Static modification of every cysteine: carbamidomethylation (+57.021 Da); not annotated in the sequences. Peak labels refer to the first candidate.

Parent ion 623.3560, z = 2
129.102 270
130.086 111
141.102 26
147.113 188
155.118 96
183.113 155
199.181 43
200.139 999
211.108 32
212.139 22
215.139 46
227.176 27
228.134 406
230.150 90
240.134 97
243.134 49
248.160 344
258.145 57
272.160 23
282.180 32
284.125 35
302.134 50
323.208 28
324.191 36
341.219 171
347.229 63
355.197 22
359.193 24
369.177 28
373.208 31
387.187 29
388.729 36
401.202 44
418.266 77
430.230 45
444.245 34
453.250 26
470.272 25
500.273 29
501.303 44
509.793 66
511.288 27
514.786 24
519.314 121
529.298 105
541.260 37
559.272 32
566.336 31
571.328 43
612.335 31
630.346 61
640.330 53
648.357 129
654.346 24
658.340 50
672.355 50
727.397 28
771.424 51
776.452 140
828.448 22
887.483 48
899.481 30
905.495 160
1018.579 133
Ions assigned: 129.102 y1-H2O, 130.086 y1-NH3, 147.113 y1, 199.181 int. LL-CO, 200.139 a2, 211.108 b2-NH3, 215.139 int. LE-CO, 227.176 int. LL, 228.134 b2, 230.150 y2-H2O, 240.134 int. EK-H2O, 243.134 int. LE, 248.160 y2, 258.145 int. EK, 272.160 int. TAV, 284.125 int. ETA-H2O, 302.134 int. ETA, 323.208 b3-H2O, 324.191 b3-NH3, 341.219 b3, 347.229 y3, 355.197 b6-H2O++, 359.193 int. KET, 369.177 int. EKE-H2O, 373.208 int. TAVT, 387.187 int. EKE, 388.729 y7++, 401.202 int. ETAV, 418.266 y4, 430.230 int. KETA, 444.245 y8-H2O++, 453.250 y8++, 500.273 int. LEKE, 501.303 y5-H2O, 509.793 y9++, 519.314 y5, 566.336 y10++, 630.346 y6-H2O, 648.357 y6, 727.397 b6, 776.452 y7, 828.448 b7, 887.483 y8-H2O, 899.481 b8, 905.495 y8, 1018.579 y9
Interpretation: NLLEKETAVTK (very strong)
Modifications: none
Molecular formula: C54H96N14O19
Error: -0.1 ppm
Precursor neutral mass: 1244.697 Da

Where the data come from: Experimental condition: run type: standard. Dissociation method: HCD. The sample consists of synthetic peptides.